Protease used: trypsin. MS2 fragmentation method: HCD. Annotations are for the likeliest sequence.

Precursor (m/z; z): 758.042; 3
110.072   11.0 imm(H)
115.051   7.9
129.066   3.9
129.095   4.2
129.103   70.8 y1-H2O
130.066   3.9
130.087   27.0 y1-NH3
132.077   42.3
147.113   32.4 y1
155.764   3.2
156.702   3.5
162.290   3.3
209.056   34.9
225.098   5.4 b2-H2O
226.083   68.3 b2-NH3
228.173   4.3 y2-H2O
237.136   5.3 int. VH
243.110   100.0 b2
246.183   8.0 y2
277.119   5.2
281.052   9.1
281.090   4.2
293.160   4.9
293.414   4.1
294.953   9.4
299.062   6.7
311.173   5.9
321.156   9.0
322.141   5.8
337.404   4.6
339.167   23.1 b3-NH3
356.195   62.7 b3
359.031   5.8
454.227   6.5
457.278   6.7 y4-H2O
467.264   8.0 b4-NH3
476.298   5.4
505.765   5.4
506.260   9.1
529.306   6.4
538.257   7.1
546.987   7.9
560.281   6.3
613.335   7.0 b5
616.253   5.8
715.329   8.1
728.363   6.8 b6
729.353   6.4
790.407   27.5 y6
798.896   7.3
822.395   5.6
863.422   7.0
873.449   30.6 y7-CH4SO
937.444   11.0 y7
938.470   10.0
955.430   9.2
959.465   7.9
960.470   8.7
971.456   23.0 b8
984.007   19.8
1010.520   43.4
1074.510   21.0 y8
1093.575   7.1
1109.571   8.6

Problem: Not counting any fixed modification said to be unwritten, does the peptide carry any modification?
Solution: Yes, list oxidation on M12.

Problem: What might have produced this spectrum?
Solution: NQLKEDQDKVHM(ox)WEQTVK (very high, 99%)